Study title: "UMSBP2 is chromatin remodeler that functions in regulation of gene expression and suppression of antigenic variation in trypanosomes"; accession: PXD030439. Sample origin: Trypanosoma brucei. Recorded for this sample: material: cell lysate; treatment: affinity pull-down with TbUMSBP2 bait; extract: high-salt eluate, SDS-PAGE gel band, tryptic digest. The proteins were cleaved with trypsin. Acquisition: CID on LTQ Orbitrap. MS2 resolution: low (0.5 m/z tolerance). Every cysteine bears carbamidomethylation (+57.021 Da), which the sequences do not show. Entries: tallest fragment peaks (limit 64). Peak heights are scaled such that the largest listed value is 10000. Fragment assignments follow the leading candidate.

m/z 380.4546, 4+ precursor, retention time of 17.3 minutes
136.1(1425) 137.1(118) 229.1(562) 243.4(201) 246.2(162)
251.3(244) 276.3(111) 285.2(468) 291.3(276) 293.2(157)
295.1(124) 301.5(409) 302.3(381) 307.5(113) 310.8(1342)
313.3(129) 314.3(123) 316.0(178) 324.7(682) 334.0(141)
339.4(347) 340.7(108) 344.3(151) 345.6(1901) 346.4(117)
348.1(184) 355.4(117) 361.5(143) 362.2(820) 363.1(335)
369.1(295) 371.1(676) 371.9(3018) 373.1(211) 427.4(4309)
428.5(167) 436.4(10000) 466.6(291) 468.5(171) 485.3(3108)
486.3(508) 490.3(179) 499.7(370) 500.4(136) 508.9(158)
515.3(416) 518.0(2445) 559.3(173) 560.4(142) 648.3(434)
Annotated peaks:
Imm-Y	136.1
a2	229.1
b5 2+	324.7
y8 3+	345.6
y6 2+	371.9
y7-H2O 2+	427.4
y7 2+	436.4
b4	485.3
b4 13C	486.3
y8 2+	518.0
b5	648.3
Top hit: KQDLYEDKPVQR
ID confidence: confident
PTMs: none; Calculated mass: 1517.7838 Da; Precursor error: +3.6 ppm; Bond coverage: 3 of 11; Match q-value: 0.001; Protein: Elongation factor 2 (Tb10.70.2650, Q38BE4); Location: 423-434; Neutral mass: 1517.789 Da; Residues the ladder does not order: K1-L4, D7-R12